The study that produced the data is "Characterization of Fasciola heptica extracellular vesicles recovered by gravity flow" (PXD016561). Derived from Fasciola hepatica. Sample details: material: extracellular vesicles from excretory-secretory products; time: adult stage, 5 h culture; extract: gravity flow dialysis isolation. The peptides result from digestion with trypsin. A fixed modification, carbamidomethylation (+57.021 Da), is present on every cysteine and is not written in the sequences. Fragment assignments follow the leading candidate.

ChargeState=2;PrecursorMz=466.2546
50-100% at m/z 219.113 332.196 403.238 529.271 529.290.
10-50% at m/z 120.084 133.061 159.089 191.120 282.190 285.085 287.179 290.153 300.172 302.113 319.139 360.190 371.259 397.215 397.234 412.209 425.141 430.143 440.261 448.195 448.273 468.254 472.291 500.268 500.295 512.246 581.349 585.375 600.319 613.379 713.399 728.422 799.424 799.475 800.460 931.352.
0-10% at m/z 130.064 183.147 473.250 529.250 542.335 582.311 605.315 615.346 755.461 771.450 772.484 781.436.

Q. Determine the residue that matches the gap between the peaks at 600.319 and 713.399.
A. Difference 113.080, in line with leucine or isoleucine (L/I) (residue mass 113.084).

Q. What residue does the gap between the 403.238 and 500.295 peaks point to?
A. Measured gap 97.057 versus residue mass 97.053: a match to proline (P).

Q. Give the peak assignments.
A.
imm F: 120.084
y1: 133.061
imm W: 159.089
a2: 191.120
b2: 219.113
internal IW: 300.172
y2-NH3: 302.113
y2: 319.139
b3: 332.196
b4: 403.238
a5: 472.291
b5: 500.295
y4-NH3: 512.246
y4: 529.271
a6: 585.375
y5: 600.319
b6: 613.379
y6: 713.399
b7-H2O: 781.436

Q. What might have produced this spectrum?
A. AFLAPIWN [secure]

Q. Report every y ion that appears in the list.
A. y1, y2, y4, y5 and y6.

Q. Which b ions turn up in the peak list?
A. b2, b3, b4, b5 and b6.

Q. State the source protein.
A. Ferritin (D915_003630, A0A2H1CKG6), residues 221 to 228; it is shared, with other genes numbering 2.